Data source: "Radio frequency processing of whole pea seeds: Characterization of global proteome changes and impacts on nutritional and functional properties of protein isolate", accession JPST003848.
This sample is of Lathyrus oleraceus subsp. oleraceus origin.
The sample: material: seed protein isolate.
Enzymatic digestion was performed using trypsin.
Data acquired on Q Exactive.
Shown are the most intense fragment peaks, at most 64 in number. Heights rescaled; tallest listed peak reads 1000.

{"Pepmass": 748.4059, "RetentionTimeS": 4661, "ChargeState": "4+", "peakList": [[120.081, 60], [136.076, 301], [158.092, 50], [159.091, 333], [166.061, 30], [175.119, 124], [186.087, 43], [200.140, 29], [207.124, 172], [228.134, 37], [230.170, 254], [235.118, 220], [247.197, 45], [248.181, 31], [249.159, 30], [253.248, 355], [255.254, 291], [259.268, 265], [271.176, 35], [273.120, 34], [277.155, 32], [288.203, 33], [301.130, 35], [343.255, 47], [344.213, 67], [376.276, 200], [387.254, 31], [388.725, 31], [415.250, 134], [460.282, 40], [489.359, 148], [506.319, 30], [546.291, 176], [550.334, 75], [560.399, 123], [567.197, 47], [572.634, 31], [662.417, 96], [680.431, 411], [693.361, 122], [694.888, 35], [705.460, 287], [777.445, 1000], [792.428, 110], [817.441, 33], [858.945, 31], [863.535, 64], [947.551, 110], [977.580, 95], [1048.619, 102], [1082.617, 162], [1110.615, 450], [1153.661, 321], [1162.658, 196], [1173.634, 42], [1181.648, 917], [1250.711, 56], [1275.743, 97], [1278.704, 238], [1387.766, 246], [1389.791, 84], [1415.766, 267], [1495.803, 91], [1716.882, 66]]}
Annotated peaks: 175.119 y1 +R | 288.203 y2 +I | 550.334 y4 +YV | 863.535 y7 +SLL | 977.580 y8 +N | 1048.619 y9 +A | 1162.658 y10 +N | 1275.743 y11 +I | 1389.791 y12 +N | 343.255 b1 +[+229.1629]-L | 506.319 b2 +Y | 662.417 b3 +R | 777.445 b4 +N[+0.9840] | 947.551 b6 +GI | 1110.615 b7 +Y | 1181.648 b8 +A | 1278.704 b9 +P | 1415.766 b10 +H | 572.634 b12(3+) +WN | 158.092 y1-NH3 | 271.176 y2-NH3 | 817.441 b5-NH3 | 1082.617 a7 | 1153.661 a8 | 1250.711 a9 | 1387.766 a10 | 186.087 int. NA | 200.140 int. NI-CO | 207.124 int. PH-CO | 228.134 int. NI | 235.118 int. PH | 249.159 int. IY-CO | 273.120 int. ANS | 277.155 int. IY | 301.130 int. WN | 136.076 imm Y | 159.091 imm W | 230.170 intact tag
Rank 1: [+229.1629]-LYRN[+0.9840]GIYAPHWNINANSLLYVIR
Assignment confidence: 0.90
PTMs: a TMT 6/10/11-plex tag on the N-terminus and deamidation on N4 | Molecular formula: C137[13C]4H213N36[15N]O35 | Calculated monoisotopic mass: 2989.6129 Da | Explained intensity: 66% | Backbone bonds with an ion: 18 of 22 | Observed mass: 2989.594 Da | Order not shown by the fragments: G5-I6, S17-L19, Y20-V21